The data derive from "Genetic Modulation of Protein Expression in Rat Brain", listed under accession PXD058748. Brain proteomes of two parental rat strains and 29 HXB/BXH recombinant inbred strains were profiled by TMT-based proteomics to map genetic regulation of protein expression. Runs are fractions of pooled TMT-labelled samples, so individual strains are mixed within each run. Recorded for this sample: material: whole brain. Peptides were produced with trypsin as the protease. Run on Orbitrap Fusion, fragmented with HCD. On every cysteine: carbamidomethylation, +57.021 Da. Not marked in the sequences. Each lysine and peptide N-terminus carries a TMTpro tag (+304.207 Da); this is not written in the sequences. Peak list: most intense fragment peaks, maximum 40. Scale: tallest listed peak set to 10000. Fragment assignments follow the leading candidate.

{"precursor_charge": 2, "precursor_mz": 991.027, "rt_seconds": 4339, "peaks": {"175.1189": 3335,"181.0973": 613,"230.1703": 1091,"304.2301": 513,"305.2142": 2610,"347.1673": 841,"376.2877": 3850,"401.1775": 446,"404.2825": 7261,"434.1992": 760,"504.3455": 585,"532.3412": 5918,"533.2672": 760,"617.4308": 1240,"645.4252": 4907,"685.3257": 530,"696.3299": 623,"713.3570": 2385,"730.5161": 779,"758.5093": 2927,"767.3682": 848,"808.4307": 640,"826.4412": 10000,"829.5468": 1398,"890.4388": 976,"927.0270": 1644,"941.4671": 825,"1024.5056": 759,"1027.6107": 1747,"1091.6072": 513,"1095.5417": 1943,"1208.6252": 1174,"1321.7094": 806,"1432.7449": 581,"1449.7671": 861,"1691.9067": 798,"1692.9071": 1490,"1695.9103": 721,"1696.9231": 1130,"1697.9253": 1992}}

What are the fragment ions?
175.1189 (y1), 347.1673 (y3), 434.1992 (y4), 533.2672 (y5), 890.4388 (y8), 404.2825 (b1), 532.3412 (b2), 645.4252 (b3), 758.5093 (b4), 829.5468 (b5), 1091.6072 (b7), 1691.9067 (b13), 713.3570 (y7-CH4SO), 826.4412 (y8-CH4SO), 941.4671 (y9-CH4SO), 1027.6107 (b7-CH4SO), 376.2877 (a1), 504.3455 (a2), 617.4308 (a3), 730.5161 (a4), 305.2142 (intact tag), 1692.9071 (b13 isotope)

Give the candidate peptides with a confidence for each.
VQLIAM[Oxidation]DLPM[Oxidation]VSGDR, 99%

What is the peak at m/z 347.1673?
Identity of m/z 347.1673: y3 - the last 3 residues (GDR), charge 1+.